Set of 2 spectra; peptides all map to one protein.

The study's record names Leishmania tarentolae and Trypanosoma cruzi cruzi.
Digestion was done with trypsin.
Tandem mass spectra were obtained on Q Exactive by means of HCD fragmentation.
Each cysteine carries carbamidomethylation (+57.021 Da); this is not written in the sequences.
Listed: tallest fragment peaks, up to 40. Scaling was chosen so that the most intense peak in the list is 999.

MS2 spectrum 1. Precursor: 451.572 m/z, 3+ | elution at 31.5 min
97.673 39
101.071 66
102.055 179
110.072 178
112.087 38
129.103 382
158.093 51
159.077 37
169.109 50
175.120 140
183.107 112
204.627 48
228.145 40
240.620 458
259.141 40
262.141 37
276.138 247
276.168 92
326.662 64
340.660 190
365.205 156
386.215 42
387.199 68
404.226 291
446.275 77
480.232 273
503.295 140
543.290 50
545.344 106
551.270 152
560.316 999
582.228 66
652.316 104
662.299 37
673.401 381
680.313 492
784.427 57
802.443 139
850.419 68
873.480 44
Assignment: RAHDAELGVQTR (confidence 0.99)
Interpreted peaks: y(1) 175.12, y(2) 276.17, y(3) 404.23, y(4) 503.30, y(5) 560.32, y(6) 673.40, y(7) 802.44, y(8) 873.48, b(2) 228.15, b(3) 365.21, b(3)++ 183.11, b(4) 480.23, b(4)++ 240.62, b(5) 551.27, b(5)++ 276.14, b(6) 680.31, b(6)++ 340.66, b(8) 850.42, y(1)-NH3 158.09, y(2)-NH3 259.14, y(3)-H2O 386.22, y(3)-NH3 387.20, y(5)-NH3 543.29, y(7)-H2O 784.43, b(6)-H2O 662.30, a(6) 652.32, imm(Q) 101.07, imm(E) 102.06, imm(H) 110.07, imm(R-NH3) 112.09

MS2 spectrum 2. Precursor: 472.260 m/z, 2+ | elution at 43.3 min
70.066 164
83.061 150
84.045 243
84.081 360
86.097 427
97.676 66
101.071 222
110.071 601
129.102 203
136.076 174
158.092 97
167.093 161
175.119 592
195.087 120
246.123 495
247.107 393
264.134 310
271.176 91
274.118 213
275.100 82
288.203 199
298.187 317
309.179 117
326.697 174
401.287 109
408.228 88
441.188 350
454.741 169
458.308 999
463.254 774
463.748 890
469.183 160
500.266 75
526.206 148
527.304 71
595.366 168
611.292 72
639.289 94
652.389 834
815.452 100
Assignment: QYGHGILR (confidence 0.99)
Interpreted peaks: y(1) 175.12, y(2) 288.20, y(3) 401.29, y(4) 458.31, y(5) 595.37, y(5)++ 298.19, y(6) 652.39, y(6)++ 326.70, y(7) 815.45, y(7)++ 408.23, y(1)-NH3 158.09, y(2)-NH3 271.18, b(2)-H2O 274.12, b(2)-NH3 275.10, b(4)-NH3 469.18, b(5)-NH3 526.21, b(6)-NH3 639.29, a(1) 101.07, a(2) 264.13, p-H2O++ 463.25, p-NH3++ 463.75, internal GH-CO 167.09, internal GH 195.09, imm(Q-NH3) 84.05, imm(L/I) 86.10, imm(H) 110.07, imm(Y) 136.08

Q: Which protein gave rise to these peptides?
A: Dnaj-like protein (LtaPh_3011400, A0A640KMY6, Leishmania tarentolae).

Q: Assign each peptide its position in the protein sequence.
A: RAHDAELGVQTR (131-142), QYGHGILR (307-314).

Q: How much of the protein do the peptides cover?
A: The sequence coverage is 20 of 431 residues, equal to 5%.